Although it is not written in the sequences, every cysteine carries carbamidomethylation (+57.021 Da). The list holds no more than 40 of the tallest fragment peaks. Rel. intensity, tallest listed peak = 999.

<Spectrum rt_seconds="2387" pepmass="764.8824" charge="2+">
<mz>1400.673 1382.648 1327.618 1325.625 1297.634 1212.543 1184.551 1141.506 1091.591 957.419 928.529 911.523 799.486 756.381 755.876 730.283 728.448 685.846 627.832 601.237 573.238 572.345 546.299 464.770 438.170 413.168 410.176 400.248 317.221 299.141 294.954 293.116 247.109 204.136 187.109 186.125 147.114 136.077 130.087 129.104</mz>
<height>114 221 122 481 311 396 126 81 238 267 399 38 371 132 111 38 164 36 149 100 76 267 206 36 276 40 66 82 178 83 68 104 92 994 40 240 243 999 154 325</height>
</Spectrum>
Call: [Gln->pyro-Glu]-QYYYEARPSAIGK (confidence 99%)
Mods: cyclisation to pyroglutamate on the N-terminus | Elemental formula: C71H101N17O21 | Monoisotopic mass: 1527.7358 Da | Bonds covered: 10 of 12 | Observed mass: 1527.750 Da
Labelled peaks: [(147.114, "y1 +K"), (204.136, "y2 +G"), (317.221, "y3 +I"), (572.345, "y6 +PSA"), (728.448, "y7 +R"), (799.486, "y8 +A"), (400.248, "y8 2+"), (928.529, "y9 +E"), (464.770, "y9 2+"), (1091.591, "y10 +Y"), (546.299, "y10 2+"), (627.832, "y11 2+ +Y"), (438.170, "b3 +[Gln->pyro-Glu]-QYY"), (601.237, "b4 +Y"), (730.283, "b5 +E"), (957.419, "b7 +AR"), (1141.506, "b9 +PS"), (1212.543, "b10 +A"), (1325.625, "b11 +I"), (1382.648, "b12 +G"), (129.104, "y1-H2O"), (130.087, "y1-NH3"), (186.125, "y2-H2O"), (187.109, "y2-NH3"), (247.109, "a2"), (410.176, "a3"), (573.238, "a4"), (1184.551, "a10"), (1297.634, "a11"), (755.876, "parent-H2O 2+"), (293.116, "int(YE)"), (136.077, "imm Y"), (756.381, "parent-H2O 2+ isotope")]

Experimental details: The sample analysed here came from Homo sapiens. Enzyme used for proteolysis: trypsin. The method of fragmentation was HCD.